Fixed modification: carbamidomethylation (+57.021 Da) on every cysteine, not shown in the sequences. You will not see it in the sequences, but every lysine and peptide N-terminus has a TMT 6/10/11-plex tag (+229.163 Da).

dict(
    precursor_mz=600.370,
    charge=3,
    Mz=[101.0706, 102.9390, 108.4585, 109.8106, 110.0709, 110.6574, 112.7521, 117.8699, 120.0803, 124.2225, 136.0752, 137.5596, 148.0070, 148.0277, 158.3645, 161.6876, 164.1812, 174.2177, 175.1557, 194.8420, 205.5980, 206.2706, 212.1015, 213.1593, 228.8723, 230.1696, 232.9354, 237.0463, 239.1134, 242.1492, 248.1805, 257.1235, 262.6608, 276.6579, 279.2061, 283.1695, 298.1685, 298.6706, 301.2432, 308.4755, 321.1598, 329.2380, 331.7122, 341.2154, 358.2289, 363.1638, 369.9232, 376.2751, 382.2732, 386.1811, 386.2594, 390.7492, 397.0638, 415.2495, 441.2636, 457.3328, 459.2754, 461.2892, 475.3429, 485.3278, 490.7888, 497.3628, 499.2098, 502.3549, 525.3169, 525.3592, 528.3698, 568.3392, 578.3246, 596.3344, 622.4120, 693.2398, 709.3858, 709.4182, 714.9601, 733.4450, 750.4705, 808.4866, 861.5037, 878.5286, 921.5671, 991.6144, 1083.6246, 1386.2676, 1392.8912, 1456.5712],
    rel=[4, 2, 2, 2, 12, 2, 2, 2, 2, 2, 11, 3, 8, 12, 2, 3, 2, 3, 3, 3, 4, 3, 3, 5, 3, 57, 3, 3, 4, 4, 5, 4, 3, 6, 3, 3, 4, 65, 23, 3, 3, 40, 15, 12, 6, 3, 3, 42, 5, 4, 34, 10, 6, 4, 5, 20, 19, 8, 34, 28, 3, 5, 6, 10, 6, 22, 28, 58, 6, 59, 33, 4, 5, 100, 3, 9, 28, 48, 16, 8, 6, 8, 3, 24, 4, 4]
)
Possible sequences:
1. QTHLVLQQFVK - secure, 99%
Formula: C78[13C]8H141N19[15N]2O20; Calculated mass: 1798.0871 Da; Matched intensity: 63%; Backbone bonds with an ion: 10 of 10
Assigned peaks: 101.0706 = imm. Q, 110.0709 = imm. H, 120.0803 = imm. F, 213.1593 = internal-LV, 230.1696 = cleaved tag, 239.1134 = internal-TH, 242.1492 = internal-LQ, 257.1235 = internal-QQ, 298.6706 = b(3)++, 341.2154 = internal-VLQ, 358.2289 = b(1), 376.2751 = y(1), 441.2636 = b(2)-H2O, 457.3328 = y(2)-H2O, 459.2754 = b(2), 461.2892 = b(6)++, 475.3429 = y(2), 525.3169 = b(7)++, 568.3392 = a(3), 578.3246 = b(3)-H2O, 596.3344 = b(3), 622.4120 = y(3), 709.4182 = b(4), 733.4450 = y(4)-NH3, 750.4705 = y(4), 808.4866 = b(5), 861.5037 = y(5)-NH3, 878.5286 = y(5), 921.5671 = b(6), 991.6144 = y(6)

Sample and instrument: Sample: Mus musculus. Conditions of this sample: strain: C57BL/6J; genotype: wild type. The protease here was trypsin. Mass spectrometer: Orbitrap Fusion Lumos.